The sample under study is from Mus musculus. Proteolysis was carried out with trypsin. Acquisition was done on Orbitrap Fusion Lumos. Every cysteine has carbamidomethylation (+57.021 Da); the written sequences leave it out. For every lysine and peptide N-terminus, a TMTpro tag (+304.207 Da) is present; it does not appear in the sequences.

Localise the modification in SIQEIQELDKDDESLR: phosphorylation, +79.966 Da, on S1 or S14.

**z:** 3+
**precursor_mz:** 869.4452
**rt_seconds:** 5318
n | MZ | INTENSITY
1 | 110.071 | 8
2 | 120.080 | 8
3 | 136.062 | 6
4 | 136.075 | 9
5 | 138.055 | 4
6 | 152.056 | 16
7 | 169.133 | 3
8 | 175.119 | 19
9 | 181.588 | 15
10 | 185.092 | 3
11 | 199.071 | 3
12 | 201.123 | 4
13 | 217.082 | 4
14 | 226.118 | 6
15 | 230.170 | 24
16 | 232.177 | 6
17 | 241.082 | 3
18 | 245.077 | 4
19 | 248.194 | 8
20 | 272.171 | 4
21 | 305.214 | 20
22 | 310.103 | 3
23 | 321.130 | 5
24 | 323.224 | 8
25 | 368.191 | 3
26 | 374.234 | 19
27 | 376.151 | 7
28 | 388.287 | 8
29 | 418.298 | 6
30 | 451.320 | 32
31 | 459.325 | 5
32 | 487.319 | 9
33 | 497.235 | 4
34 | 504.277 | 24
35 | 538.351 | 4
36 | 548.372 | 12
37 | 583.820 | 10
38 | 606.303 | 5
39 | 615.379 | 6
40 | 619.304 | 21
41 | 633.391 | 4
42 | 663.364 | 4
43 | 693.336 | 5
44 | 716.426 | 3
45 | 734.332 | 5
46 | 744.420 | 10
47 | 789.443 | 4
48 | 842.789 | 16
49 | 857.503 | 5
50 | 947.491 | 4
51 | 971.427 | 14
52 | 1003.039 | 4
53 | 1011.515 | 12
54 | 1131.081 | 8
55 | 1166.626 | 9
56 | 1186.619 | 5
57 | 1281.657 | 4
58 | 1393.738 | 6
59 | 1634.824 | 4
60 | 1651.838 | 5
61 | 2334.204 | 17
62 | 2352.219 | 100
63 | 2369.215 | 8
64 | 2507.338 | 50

The peptide is S[Phospho]IQEIQELDKDDESLR; the site is S1. Agreement with y4 at 504.277, y5 at 619.304 and y14^2 at 1011.515 is found for S1 but not for S14.

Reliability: secure, 99%
Marked peaks:
175.119  y1
504.277  y4
619.304  y5
734.332  y6
1166.626  y7
583.820  y7^2
1281.657  y8
1651.838  y11
947.491  y13^2
1011.515  y14^2
1634.824  y11-17
487.319  b2-98
615.379  b3-98
744.420  b4-98
857.503  b5-98
1003.039  b12-98^2
663.364  int DKD
305.214  intact tag